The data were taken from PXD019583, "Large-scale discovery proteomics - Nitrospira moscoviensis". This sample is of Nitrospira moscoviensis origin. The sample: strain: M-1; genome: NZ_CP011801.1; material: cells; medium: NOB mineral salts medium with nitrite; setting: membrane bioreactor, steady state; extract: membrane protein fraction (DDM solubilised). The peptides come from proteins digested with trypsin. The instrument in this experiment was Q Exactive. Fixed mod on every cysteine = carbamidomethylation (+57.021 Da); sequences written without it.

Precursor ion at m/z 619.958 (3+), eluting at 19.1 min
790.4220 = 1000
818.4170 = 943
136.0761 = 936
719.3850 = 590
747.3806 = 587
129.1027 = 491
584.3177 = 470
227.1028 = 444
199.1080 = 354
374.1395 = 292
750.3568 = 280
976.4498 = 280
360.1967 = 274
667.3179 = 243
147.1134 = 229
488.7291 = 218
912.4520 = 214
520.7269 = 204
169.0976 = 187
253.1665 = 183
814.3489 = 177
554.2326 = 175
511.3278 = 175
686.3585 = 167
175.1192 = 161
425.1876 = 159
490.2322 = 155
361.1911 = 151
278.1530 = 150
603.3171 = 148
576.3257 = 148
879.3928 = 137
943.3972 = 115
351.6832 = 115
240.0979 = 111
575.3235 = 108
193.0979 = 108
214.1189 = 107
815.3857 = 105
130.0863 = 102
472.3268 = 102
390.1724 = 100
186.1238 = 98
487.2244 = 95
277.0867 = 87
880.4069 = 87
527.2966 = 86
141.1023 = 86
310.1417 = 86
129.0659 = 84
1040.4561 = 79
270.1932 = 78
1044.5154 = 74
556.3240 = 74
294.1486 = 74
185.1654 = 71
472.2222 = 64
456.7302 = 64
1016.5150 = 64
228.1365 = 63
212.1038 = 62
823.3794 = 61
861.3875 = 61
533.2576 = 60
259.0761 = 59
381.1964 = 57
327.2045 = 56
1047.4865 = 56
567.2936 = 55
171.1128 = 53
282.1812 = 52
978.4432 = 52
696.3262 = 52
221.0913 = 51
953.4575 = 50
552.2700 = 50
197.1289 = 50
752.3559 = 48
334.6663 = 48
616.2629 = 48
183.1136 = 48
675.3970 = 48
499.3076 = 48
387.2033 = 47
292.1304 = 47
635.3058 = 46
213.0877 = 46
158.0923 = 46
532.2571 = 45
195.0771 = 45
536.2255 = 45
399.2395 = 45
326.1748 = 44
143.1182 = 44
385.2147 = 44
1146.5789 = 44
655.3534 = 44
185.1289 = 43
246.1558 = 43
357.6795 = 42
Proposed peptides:
1) LREQGYAPEM[+15.9949]IEM[+15.9949]MK - low
2) LREQGYAPEM[+15.9949]IEMM[+15.9949]K - low
The peaks do not settle the modification site.
Labelled peaks, assuming the first: 129.1027 y1-H2O; 130.0863 y1-NH3; 136.0761 imm. Y; 147.1134 y1; 253.1665 b2-NH3; 270.1932 b2; 278.1530 y2; 292.1304 int(GYA); 361.1911 y3-CH4SO; 374.1395 int(PEM[+15.9949]); 390.1724 int(EM[+15.9949]I); 399.2395 b3; 425.1876 y3; 487.2244 int(PEM[+15.9949]I); 488.7291 y8-CH4SO 2+; 490.2322 y4-CH4SO; 520.7269 y8 2+; 527.2966 b4; 536.2255 y4-H2O; 554.2326 y4; 556.3240 a5; 567.2936 b5-NH3; 584.3177 b5; 603.3171 y5-CH4SO; 616.2629 int(PEM[+15.9949]IE); 667.3179 y5; 719.3850 a6; 747.3806 b6; 750.3568 y6-CH4SO; 790.4220 a7; 814.3489 y6; 818.4170 b7; 879.3928 y7-CH4SO; 943.3972 y7; 976.4498 y8-CH4SO; 1016.5150 a9; 1040.4561 y8; 1044.5154 b9; 1047.4865 y9-CH4SO